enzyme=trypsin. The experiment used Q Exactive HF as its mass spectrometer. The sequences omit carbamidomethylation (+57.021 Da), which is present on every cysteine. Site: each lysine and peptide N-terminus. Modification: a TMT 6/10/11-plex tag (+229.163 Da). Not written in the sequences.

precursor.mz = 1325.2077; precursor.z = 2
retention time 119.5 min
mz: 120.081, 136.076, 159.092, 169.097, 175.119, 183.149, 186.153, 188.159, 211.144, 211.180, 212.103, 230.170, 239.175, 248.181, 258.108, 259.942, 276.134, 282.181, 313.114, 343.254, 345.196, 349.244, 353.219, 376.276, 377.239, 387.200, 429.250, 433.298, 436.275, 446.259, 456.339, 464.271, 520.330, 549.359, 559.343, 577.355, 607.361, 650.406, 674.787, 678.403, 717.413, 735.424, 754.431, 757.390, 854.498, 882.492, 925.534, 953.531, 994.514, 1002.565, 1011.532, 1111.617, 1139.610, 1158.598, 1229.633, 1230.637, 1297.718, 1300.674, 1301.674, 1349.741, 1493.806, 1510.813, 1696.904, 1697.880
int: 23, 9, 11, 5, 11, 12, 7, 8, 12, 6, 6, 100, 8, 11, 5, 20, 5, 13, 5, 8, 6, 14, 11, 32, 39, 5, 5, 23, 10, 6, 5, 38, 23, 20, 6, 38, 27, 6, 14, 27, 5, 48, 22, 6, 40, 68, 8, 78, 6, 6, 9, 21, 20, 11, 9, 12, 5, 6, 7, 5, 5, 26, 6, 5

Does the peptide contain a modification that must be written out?
No, there is none to report.

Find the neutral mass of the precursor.
Neutral mass = 2 × (m/z − 1.00728) = 2648.401 Da.

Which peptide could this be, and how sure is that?
FSLTGFAWPLAAFQEFSSGK (99%)

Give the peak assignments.
230.170 (intact tag), 953.531 (b7), 882.492 (b6), 735.424 (b5), 854.498 (a6), 377.239 (b1), 464.271 (b2), 577.355 (b3), 376.276 (y1), 678.403 (b4), 607.361 (y4), 1510.813 (y12), 120.081 (imm(F)), 433.298 (y2), 520.330 (y3), 754.431 (y5), 1111.617 (a8), 549.359 (a3), 1139.610 (b8), 349.244 (a1), 282.181 (internal PLA), 211.144 (internal PL), 1230.637 (y9 isotope), 183.149 (internal PL-CO), 353.219 (internal PLAA), 1158.598 (y8), 159.092 (imm(W)), 436.275 (a2), 1229.633 (y9), 1011.532 (y7), 925.534 (a7), 1301.674 (y10 isotope), 1300.674 (y10), 1696.904 (y13), 559.343 (b3-H2O), 446.259 (b2-H2O), 650.406 (a4), 994.514 (y7-NH3), 1349.741 (b10), 258.108 (internal QE), 717.413 (b5-H2O), 276.134 (internal FQ)

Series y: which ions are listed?
y1, y2, y3, y4, y5, y7, y8, y9, y10, y12 and y13.

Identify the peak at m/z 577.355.
Ion b3 is the peak at m/z 577.355: the first 3 residues (FSL), charge 1+.

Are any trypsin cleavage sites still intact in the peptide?
Missed cleavages: none.